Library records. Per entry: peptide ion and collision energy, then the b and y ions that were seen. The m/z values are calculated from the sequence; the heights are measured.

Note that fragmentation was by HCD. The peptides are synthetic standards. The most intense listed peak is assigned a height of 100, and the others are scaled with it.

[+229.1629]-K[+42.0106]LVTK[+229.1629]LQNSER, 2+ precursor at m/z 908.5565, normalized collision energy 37
175.119 47 y_1+
304.162 4 y_2+
391.194 6 y_3+
400.276 100 b_1+
505.237 10 y_4+
513.360 51 b_2+
535.871 9 b_5++
602.846 5 y_8++
612.428 26 b_3+
633.295 9 y_5+
656.442 10 b_7++
713.476 19 b_4+
746.379 14 y_6+
756.979 4 b_9++
821.501 11 b_10++
1070.734 6 b_5+
1103.637 7 y_7+
1204.685 16 y_8+
1303.753 16 y_9+
1416.837 18 y_10+
1641.994 10 b_10+

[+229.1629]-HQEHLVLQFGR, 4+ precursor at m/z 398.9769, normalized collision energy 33
175.119 8 y_1+
232.140 13 y_2+
248.147 1 b_2++
254.468 1 b_4+++
312.669 4 b_3++
379.209 30 y_3+
381.198 100 b_4++
437.740 34 b_5++
487.274 11 b_6++
495.288 5 b_2+
507.267 10 y_4+
543.817 1 b_7++
620.352 5 y_5+
624.330 21 b_3+
761.389 8 b_4+

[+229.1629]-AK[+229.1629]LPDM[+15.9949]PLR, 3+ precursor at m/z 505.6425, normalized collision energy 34
175.119 16 y_1+
301.207 2 b_1+
329.736 6 b_2++
385.256 2 y_3+
386.278 15 b_3++
492.318 100 b_5++
532.291 8 y_4+
565.836 11 b_6++
670.904 2 b_8++
744.371 1 y_6+

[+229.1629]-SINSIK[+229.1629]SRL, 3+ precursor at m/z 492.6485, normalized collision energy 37
132.102 8 y_1+
288.203 6 y_2+
317.202 34 b_1+
366.750 6 y_4++
375.235 11 y_3+
423.292 6 y_5++
430.286 42 b_2+
466.808 11 y_6++
523.830 31 y_7++
544.329 53 b_3+
551.355 100 b_6++
580.372 33 y_8++
594.871 45 b_7++
631.361 70 b_4+
732.493 8 y_4+
744.445 9 b_5+
845.577 3 y_5+
932.609 3 y_6+
1046.652 5 y_7+

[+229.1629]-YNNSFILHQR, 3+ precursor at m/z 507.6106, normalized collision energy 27
175.119 12 y_1+
220.622 20 y_3++
277.164 20 y_4++
303.178 19 y_2+
333.706 17 y_5++
393.234 6 b_1+
407.240 11 y_6++
440.236 64 y_3+
450.756 6 y_7++
553.320 100 y_4+
609.827 3 b_8++
621.319 30 b_3+
666.405 59 y_5+
673.856 3 b_9++
708.351 50 b_4+
813.473 20 y_6+
855.420 47 b_5+
900.505 2 y_7+
968.504 17 b_6+
1081.588 5 b_7+

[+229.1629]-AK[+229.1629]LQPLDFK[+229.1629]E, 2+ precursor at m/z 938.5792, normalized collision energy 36
301.207 13 b_1+
505.318 26 y_2+
612.889 20 b_7++
652.387 100 y_3+
658.465 51 b_2+
767.414 17 y_4+
771.549 36 b_3+
865.053 23 b_9++
880.498 2 y_5+
899.608 80 b_4+
977.551 61 y_6+
996.661 2 b_5+
1105.609 8 y_7+
1109.745 6 b_6+
1218.693 8 y_8+
1224.772 46 b_7+
1371.840 3 b_8+

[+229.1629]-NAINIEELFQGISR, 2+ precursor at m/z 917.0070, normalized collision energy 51
175.119 25 y_1+
262.151 7 y_2+
344.213 100 b_1+
375.235 2 y_3+
415.250 66 b_2+
432.257 5 y_4+
528.334 29 b_3+
560.315 2 y_5+
642.377 57 b_4+
707.383 3 y_6+
755.461 11 b_5+
820.468 4 y_7+
884.504 11 b_6+
949.510 2 y_8+
1013.547 6 b_7+

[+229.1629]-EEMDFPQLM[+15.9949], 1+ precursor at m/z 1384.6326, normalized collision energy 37
166.053 2 y_1+
279.137 2 y_2+
359.213 10 b_1+
488.255 19 b_2+
504.249 2 y_4+
619.296 9 b_3+
734.323 100 b_4+
881.391 19 b_5+
978.444 5 b_6+
1106.503 6 b_7+

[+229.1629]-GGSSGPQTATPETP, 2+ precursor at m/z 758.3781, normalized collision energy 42
116.071 35 y_1+
217.118 45 y_2+
287.192 6 b_1+
344.213 10 b_2+
346.161 2 y_3+
431.245 21 b_3+
443.214 10 y_4+
518.277 36 b_4+
575.299 100 b_5+
672.351 3 b_6+
800.410 44 b_7+
901.458 38 b_8+
972.495 27 b_9+
1073.542 12 b_10+

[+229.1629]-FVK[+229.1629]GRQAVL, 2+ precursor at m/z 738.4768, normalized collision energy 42
231.170 24 y_2+
377.239 100 b_1+
476.307 49 b_2+
523.847 70 b_5++
586.367 10 y_5+
587.877 18 b_6++
623.395 48 b_7++
643.389 35 y_6+
672.929 19 b_8++
1099.715 33 y_8+

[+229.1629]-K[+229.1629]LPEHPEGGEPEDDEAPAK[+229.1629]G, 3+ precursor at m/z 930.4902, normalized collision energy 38
294.218 4 b_1++
350.760 10 b_2++
399.286 1 b_3++
433.297 17 y_2+
463.807 43 b_4++
504.334 7 y_3+
532.337 56 b_5++
580.863 6 b_6++
587.428 40 b_1+
601.387 100 y_4+
645.385 17 b_7++
672.424 27 y_5+
673.895 7 b_8++
700.512 31 b_2+
702.406 14 b_9++
766.927 24 b_10++
797.565 2 b_3+
801.467 17 y_6+
815.454 2 b_11++
863.902 3 y_15++
879.975 2 b_12++
916.494 13 y_7+
926.608 26 b_4+
937.488 3 b_13++
995.002 4 b_14++
1031.521 8 y_8+
1059.523 3 b_15++
1063.666 26 b_5+
1095.042 2 b_16++
1160.563 2 y_9+
1257.616 22 y_10+
1443.680 1 y_12+
1500.702 3 y_13+
1532.847 2 b_10+
1726.797 1 y_15+

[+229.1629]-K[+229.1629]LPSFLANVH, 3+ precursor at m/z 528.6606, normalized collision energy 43
156.077 100 y_1+
255.145 6 y_2+
294.218 13 b_1++
350.760 15 b_2++
399.286 3 b_3++
440.225 1 y_4+
442.802 38 b_4++
516.336 51 b_5++
572.878 30 b_6++
587.428 10 b_1+
608.397 11 b_7++
665.418 5 b_8++
700.512 5 b_2+
884.597 2 b_4+
1031.665 2 b_5+

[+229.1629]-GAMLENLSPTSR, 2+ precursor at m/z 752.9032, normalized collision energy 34
175.119 80 y_1+
287.192 20 b_1+
358.229 60 b_2+
460.251 40 y_4+
489.269 60 b_3+
547.283 40 y_5+
602.353 60 b_4+
731.396 100 b_5+
774.410 60 y_7+
845.439 80 b_6+
903.453 20 y_8+
958.523 40 b_7+
1016.537 40 y_9+
1045.555 80 b_8+
1147.578 20 y_10+